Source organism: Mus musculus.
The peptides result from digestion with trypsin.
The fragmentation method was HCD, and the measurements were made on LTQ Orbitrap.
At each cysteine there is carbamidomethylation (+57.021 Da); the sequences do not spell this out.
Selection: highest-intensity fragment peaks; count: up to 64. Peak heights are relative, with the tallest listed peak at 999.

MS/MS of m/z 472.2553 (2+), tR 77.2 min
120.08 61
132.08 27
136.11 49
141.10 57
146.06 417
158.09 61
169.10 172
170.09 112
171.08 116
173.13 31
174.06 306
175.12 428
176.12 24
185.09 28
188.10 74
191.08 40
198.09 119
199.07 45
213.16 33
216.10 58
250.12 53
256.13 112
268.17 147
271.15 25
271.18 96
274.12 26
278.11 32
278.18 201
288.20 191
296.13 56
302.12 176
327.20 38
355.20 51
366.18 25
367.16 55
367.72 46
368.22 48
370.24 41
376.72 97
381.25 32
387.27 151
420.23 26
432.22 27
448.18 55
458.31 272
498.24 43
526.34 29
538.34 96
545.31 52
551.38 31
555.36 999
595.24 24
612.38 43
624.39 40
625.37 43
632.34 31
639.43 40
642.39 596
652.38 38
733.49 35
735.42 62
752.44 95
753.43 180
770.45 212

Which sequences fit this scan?
[Acetyl]-MQSPAVLR
Conf.: very strong, 99%

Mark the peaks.
141.10 -> internal-PA-CO, 146.06 -> a_1, 158.09 -> y_1-NH3, 169.10 -> internal-PA, 174.06 -> b_1, 175.12 -> y_1, 176.12 -> y_1 13C, 185.09 -> internal-SP, 188.10 -> internal-QS-CO, 198.09 -> internal-QS-H2O, 213.16 -> internal-VL, 216.10 -> internal-QS, 256.13 -> internal-SPA, 268.17 -> internal-PAV, 271.18 -> y_2-NH3, 274.12 -> a_2, 278.18 -> y_5++, 288.20 -> y_2, 302.12 -> b_2, 355.20 -> internal-SPAV, 370.24 -> y_3-NH3, 376.72 -> y_7-H2O++, 381.25 -> internal-PAVL, 387.27 -> y_3, 458.31 -> y_4, 538.34 -> y_5-NH3, 555.36 -> y_5, 624.39 -> y_6-H2O, 625.37 -> y_6-NH3, 642.39 -> y_6, 752.44 -> y_7-H2O, 753.43 -> y_7-NH3, 770.45 -> y_7